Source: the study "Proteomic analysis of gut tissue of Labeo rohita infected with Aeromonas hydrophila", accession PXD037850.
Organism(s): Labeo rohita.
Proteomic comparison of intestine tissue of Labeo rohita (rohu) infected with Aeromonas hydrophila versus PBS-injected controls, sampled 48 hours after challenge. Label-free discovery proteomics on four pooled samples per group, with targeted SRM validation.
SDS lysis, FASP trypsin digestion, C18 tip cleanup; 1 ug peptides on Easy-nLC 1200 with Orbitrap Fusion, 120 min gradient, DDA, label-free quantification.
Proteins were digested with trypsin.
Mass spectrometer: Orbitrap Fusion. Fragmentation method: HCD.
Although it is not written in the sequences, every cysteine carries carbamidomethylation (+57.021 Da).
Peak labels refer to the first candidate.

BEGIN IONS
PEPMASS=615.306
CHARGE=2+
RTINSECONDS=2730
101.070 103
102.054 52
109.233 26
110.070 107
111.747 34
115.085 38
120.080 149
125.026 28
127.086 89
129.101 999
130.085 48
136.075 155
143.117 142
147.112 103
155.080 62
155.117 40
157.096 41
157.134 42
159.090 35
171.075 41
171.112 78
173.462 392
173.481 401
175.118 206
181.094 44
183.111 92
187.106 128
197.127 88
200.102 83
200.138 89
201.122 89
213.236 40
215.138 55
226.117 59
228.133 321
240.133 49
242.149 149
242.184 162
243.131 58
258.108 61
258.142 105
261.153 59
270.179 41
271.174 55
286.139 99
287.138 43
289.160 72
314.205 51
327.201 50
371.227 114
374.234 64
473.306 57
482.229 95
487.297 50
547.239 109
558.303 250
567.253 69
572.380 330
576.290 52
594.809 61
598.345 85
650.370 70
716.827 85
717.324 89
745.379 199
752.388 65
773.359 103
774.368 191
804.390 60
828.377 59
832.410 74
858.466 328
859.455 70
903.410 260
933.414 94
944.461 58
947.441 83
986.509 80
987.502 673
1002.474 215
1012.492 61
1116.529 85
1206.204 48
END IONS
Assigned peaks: 102.05 [imm E], 175.12 [y1], 200.14 [a2], 228.13 [b2], 289.16 [y2], 327.20 [b3], 547.24 [y4], 774.37 [y6], 903.41 [y7], 1002.47 [y8], 1116.53 [y9]
Assignment: INVENIEENR 90%
Mods: none | Molecular formula: C50H84N16O20 | Calculated monoisotopic mass: 1228.6048 Da | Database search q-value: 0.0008 | Protein: Fructose-bisphosphate aldolase B (H4Q32_021293, A0ABQ8M3J7) | Location: 47-56 | Species: Labeo rohita | Observed mass: 1228.597 Da | Order not shown by the fragments: N5-I6